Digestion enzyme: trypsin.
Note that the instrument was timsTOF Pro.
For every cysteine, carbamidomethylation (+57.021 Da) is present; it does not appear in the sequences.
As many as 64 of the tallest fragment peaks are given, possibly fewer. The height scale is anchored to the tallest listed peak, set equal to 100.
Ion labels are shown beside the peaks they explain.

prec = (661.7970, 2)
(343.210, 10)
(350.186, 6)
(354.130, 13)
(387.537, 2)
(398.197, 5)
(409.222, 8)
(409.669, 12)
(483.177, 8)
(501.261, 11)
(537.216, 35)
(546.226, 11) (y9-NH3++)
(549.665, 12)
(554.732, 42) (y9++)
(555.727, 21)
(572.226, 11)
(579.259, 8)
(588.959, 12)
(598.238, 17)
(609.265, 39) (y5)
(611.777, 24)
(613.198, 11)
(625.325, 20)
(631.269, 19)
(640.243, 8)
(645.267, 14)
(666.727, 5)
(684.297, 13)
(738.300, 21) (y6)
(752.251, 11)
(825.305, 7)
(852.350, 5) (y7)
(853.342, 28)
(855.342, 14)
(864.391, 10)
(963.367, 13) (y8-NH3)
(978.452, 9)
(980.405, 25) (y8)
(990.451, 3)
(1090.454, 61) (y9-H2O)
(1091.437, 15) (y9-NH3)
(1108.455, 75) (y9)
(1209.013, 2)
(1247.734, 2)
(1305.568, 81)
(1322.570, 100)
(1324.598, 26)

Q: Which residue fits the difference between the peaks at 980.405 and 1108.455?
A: With a residue mass of 128.059, glutamine (Q) matches the gap of 128.050.

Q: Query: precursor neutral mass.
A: The value is 1321.579 Da, the product of (m/z − 1.00728) and 2.

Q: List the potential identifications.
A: TIQQNEEMSSR (0.99)

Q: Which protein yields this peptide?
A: BHLH domain-containing protein (PDIGIT_LOCUS1072, A0A9W4U2U4), residues 438 to 448.